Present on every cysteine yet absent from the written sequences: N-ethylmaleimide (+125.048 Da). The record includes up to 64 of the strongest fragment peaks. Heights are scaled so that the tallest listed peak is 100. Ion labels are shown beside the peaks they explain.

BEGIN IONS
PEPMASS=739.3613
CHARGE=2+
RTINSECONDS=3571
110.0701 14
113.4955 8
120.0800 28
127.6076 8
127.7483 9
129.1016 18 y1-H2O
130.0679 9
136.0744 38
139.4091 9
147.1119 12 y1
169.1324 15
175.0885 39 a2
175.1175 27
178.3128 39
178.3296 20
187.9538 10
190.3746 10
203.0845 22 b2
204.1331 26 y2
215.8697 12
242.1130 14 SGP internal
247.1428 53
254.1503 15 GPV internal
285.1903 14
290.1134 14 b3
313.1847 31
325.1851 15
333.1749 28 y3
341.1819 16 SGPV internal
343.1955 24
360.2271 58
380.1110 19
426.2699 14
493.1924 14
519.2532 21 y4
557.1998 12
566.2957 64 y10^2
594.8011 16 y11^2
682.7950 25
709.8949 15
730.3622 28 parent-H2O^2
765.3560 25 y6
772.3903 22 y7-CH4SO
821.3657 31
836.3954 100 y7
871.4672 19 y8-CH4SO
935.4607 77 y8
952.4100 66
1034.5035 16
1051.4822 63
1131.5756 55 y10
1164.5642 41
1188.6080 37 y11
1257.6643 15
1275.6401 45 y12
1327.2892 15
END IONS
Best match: MASGPVVAM(+15.99)VWEGK
Match probability: 98%
Modifications: oxidation on M9; Molecular formula: C65H104N16O19S2; Monoisotopic mass: 1476.7105 Da; Matched intensity: 47%; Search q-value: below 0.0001; Neutral mass: 1476.708 Da; Cleavage: one end was not made by the enzyme

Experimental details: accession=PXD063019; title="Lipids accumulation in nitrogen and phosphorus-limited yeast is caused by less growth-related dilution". Species listed for the study: Yarrowia lipolytica and Rhodotorula toruloides. Conditions of this sample: strain: IFO0880; material: cells; method: label-free data-dependent acquisition, Orbitrap Fusion Lumos. Digested with trypsin. Peptides were fragmented with HCD.